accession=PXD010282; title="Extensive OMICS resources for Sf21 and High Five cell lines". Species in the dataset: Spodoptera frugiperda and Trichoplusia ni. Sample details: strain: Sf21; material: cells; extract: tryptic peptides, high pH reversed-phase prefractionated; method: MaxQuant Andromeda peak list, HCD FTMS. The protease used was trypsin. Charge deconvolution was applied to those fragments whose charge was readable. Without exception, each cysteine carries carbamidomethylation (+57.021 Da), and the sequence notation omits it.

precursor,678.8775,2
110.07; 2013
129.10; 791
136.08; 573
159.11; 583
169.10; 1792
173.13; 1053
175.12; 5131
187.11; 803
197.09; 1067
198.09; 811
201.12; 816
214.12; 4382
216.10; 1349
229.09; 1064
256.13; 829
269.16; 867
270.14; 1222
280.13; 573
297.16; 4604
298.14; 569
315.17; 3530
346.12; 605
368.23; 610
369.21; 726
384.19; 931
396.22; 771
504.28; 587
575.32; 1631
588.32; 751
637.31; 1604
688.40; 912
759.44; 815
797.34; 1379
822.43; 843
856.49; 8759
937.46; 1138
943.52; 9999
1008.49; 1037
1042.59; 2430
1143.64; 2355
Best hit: VNTVSPAIATIDR, probability 99%
Modified residues: none; Cleavages seen: 9 of 12; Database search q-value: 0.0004; From protein: SFRICE_004523 (LOC118275834, A0A2H1W7H1); Observed mass: 1355.740 Da
Marked peaks:
110.07; 2013 ?
129.10; 791 ?
136.08; 573 ?
159.11; 583 int(VS-CO)
169.10; 1792 int(PA)
173.13; 1053 int(TV-CO)
175.12; 5131 y1
187.11; 803 int(VS)
197.09; 1067 b2-NH3
198.09; 811 int(NT-H2O)
201.12; 816 int(TV)
214.12; 4382 b2
216.10; 1349 int(NT)
229.09; 1064 ?
256.13; 829 int(SPA)
269.16; 867 ?
270.14; 1222 ?
280.13; 573 ?
297.16; 4604 b3-H2O
298.14; 569 b3-NH3
315.17; 3530 b3
346.12; 605 ?
368.23; 610 ?
369.21; 726 int(SPAI)
384.19; 931 ?
396.22; 771 b4-H2O
504.28; 587 y4
575.32; 1631 y5
588.32; 751 ?
637.31; 1604 ?
688.40; 912 y6
759.44; 815 y7
797.34; 1379 ?
822.43; 843 ?
856.49; 8759 y8
937.46; 1138 ?
943.52; 9999 y9
1008.49; 1037 ?
1042.59; 2430 y10
1143.64; 2355 y11